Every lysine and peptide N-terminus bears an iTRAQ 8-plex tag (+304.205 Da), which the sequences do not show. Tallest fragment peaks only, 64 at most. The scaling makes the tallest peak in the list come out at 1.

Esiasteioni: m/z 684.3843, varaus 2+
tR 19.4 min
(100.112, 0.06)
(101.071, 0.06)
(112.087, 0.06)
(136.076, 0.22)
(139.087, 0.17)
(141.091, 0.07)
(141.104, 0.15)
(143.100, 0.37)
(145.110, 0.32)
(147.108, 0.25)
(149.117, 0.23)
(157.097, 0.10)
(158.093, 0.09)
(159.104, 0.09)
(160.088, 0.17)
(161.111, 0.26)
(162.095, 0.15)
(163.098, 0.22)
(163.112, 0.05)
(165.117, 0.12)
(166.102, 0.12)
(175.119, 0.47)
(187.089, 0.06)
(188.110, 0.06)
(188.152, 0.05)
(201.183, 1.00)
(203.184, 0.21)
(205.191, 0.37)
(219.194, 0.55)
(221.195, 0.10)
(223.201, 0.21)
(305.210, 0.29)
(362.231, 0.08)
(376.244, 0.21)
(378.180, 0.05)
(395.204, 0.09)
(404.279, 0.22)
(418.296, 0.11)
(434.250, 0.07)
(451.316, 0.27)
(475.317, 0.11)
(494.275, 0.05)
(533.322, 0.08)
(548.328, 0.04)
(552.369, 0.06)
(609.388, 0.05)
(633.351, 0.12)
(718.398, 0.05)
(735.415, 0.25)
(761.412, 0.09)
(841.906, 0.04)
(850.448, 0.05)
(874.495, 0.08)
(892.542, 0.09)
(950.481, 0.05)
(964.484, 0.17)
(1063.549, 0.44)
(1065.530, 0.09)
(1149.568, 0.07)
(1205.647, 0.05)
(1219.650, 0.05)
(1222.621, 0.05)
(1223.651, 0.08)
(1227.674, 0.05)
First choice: VNDQLVGYR (confidence 99%)
Molecular formula: C53[13C]7H98N17[15N]O18
Organism: Acanthochromis polyacanthus
Neutral mass: 1366.754 Da
Residues the ladder does not order: G7-Y8
Peaks accounted for: Imm-Q = 101.071 | Imm-R-NH3 = 112.087 | Imm-Y = 136.076 | y1-NH3 = 158.093 | y1 = 175.119 | y3-NH3 = 378.180 | y3 = 395.204 | b1 = 404.279 | y4 = 494.275 | b3 = 633.351 | y6-NH3 = 718.398 | y6 = 735.415 | b4 = 761.412 | y7 = 850.448 | b5 = 874.495 | y8 = 964.484

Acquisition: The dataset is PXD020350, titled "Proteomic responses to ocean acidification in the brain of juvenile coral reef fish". The specimen is from Acanthochromis polyacanthus. Proteins were cut into peptides with trypsin. Instrument for these spectra: Q Exactive HF.